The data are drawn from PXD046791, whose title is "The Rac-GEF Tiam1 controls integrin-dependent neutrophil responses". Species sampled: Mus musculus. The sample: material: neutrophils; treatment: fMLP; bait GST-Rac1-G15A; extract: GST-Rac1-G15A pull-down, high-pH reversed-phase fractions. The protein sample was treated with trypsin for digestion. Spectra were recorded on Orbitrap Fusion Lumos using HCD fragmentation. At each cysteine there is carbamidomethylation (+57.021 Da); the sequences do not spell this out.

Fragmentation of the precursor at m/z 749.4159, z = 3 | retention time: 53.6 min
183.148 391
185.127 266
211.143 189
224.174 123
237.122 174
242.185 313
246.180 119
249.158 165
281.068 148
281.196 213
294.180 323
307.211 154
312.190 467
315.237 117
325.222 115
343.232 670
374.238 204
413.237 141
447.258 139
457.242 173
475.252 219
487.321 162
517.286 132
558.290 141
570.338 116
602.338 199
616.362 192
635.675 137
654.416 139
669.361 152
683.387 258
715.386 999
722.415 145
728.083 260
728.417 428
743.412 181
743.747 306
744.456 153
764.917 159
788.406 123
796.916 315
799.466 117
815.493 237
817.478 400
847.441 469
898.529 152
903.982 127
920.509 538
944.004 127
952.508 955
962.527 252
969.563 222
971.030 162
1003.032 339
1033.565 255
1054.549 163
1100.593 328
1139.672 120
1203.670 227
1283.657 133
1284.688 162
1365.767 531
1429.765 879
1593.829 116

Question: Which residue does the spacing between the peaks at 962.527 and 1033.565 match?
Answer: A residue mass of 71.037, that of alanine (A), matches the observed gap of 71.038.

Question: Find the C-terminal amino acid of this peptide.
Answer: That is lysine (K).

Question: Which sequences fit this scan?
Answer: KLTPITYPQ[Deamidated]GLAM[Oxidation]AKEIGAVK - very high, 98%

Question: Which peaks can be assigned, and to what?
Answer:
| m/z | ion |
|---|---|
| 183.148 | int. PI-CO |
| 185.127 | int. LA |
| 211.143 | int. PI |
| 224.174 | b2-H2O |
| 242.185 | b2 |
| 246.180 | y2 |
| 294.180 | int. LTP-H2O |
| 312.190 | int. LTP |
| 315.237 | a3 |
| 325.222 | b3-H2O |
| 343.232 | b3 |
| 374.238 | y4 |
| 413.237 | int. TPIT |
| 475.252 | int. PITY |
| 487.321 | y5 |
| 517.286 | y10^2 |
| 570.338 | y12-CH4SO^2 |
| 602.338 | y12^2 |
| 616.362 | y6 |
| 654.416 | b6 |
| 683.387 | y14-CH4SO^2 |
| 715.386 | y14^2 |
| 728.083 | precursor-CH4SO^3 |
| 728.417 | precursor-CH4SO^3 M+1 |
| 743.412 | precursor-H2O^3 |
| 743.747 | precursor-NH3^3 |
| 744.456 | y7 |
| 764.917 | y15-CH4SO^2 |
| 788.406 | y15-NH3^2 |
| 796.916 | y15^2 |
| 799.466 | b7-H2O |
| 815.493 | y8 |
| 817.478 | b7 |
| 847.441 | y16^2 |
| 898.529 | y9-CH4SO |
| 903.982 | y17^2 |
| 920.509 | y18-CH4SO^2 |
| 944.004 | y18-NH3^2 |
| 952.508 | y18^2 |
| 962.527 | y9 |
| 969.563 | y10-CH4SO |
| 971.030 | y19-CH4SO^2 |
| 1003.032 | y19^2 |
| 1033.565 | y10 |
| 1100.593 | b10 |
| 1139.672 | y12-CH4SO |
| 1203.670 | y12 |
| 1365.767 | y14-CH4SO |
| 1429.765 | y14 |

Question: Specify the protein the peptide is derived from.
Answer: Ras-related C3 botulinum toxin substrate 1 (Rac1, P63001), residues 133 to 153.